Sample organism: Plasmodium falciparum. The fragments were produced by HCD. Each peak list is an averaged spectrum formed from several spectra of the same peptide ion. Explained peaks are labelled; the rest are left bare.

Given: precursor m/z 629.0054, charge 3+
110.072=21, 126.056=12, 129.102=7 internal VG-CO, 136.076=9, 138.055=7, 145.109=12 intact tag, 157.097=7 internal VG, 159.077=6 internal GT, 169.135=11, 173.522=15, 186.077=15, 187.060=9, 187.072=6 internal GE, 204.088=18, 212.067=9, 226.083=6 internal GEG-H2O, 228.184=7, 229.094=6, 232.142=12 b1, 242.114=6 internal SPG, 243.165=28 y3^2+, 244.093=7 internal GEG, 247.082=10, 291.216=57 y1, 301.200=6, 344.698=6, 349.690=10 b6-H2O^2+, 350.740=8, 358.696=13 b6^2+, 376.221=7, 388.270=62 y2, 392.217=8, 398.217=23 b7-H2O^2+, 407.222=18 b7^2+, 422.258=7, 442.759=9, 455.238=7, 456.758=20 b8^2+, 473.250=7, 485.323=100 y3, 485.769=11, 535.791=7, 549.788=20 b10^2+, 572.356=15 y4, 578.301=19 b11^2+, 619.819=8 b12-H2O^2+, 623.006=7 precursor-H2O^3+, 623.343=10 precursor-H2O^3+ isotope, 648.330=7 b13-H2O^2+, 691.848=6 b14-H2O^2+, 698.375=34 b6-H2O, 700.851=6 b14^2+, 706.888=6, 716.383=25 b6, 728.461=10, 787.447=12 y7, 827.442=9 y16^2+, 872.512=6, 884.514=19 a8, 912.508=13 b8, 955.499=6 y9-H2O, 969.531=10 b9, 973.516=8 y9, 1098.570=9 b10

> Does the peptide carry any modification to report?
Yes. Reportable: an iTRAQ 4-plex tag on the N-terminus and an iTRAQ 4-plex tag on K17.

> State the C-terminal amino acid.
It is lysine (K).

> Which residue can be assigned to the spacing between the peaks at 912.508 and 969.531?
The residue matching the gap of 57.023 is glycine (G), residue mass 57.021.

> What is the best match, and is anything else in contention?
  (itraq4)-SRSPGSPVGEGTGSPPK(itraq4) - 0.99

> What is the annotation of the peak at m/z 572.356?
You are looking at y4 at m/z 572.356, which corresponds to the last 4 residues (SPPK), charge 1+.